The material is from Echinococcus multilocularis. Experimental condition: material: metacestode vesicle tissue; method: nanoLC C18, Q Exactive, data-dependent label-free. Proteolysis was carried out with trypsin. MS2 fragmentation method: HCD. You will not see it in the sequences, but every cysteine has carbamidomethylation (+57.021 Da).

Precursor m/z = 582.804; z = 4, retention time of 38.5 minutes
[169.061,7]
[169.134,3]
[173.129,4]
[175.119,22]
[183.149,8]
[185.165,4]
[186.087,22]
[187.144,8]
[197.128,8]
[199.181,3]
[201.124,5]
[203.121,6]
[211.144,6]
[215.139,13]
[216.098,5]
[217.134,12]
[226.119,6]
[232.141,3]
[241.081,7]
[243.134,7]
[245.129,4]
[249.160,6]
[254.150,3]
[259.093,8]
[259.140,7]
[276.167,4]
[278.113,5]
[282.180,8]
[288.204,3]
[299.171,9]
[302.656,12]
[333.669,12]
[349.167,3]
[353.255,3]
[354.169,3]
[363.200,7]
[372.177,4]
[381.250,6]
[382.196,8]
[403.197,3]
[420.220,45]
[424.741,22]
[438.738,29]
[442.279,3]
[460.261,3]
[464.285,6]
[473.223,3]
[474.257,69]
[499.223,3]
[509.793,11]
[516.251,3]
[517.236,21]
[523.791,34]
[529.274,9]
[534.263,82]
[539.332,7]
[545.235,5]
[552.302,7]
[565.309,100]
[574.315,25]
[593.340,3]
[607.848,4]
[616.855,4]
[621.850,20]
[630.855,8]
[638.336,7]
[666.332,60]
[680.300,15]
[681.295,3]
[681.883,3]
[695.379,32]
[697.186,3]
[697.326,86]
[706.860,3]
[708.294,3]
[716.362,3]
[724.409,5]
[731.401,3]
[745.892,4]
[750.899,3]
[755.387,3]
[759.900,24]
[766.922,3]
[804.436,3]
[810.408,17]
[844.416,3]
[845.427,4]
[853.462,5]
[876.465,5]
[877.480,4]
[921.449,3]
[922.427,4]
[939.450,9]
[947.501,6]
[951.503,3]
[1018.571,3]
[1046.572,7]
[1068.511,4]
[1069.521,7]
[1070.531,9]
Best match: GRDTVHPLAVTLEELYNGSTR, probability 99%
Mods: none
Chemical formula: C100H162N30O34
Calculated monoisotopic mass: 2327.1870 Da
Protein: DnaJ subfamily A (EmuJ_000101800, A0A087VYQ3)
Taxon: Echinococcus multilocularis
Order not shown by the fragments: G1-V5
Annotation: 175.12 = y1 | 276.17 = y2 | 363.20 = y3 | 420.22 = y4 | 534.26 = y5 | 697.33 = y6 | 349.17 = y6^2 | 810.41 = y7 | 939.45 = y8 | 529.27 = b5 | 666.33 = b6 | 333.67 = b6^2 | 382.20 = b7^2 | 876.47 = b8 | 438.74 = b8^2 | 947.50 = b9 | 474.26 = b9^2 | 1046.57 = b10 | 523.79 = b10^2 | 574.32 = b11^2 | 630.86 = b12^2 | 695.38 = b13^2 | 759.90 = b14^2 | 259.14 = y2-17 | 403.20 = y4-17 | 516.25 = y5-18 | 517.24 = y5-17 | 680.30 = y6-17 | 921.45 = y8-18 | 922.43 = y8-17 | 565.31 = b11-18^2 | 621.85 = b12-18^2 | 750.90 = b14-18^2 | 638.34 = a6 | 173.13 = internal TV-28 | 183.15 = internal PL-28 | 187.14 = internal TL-28 | 197.13 = internal TL-18 | 201.12 = internal TV | 211.14 = internal PL | 215.14 = internal TL | 241.08 = internal EE-18 | 243.13 = internal LE | 259.09 = internal EE | 278.11 = internal YN | 282.18 = internal PLA | 372.18 = internal LEE | 381.25 = internal PLAV | 473.22 = internal TLEE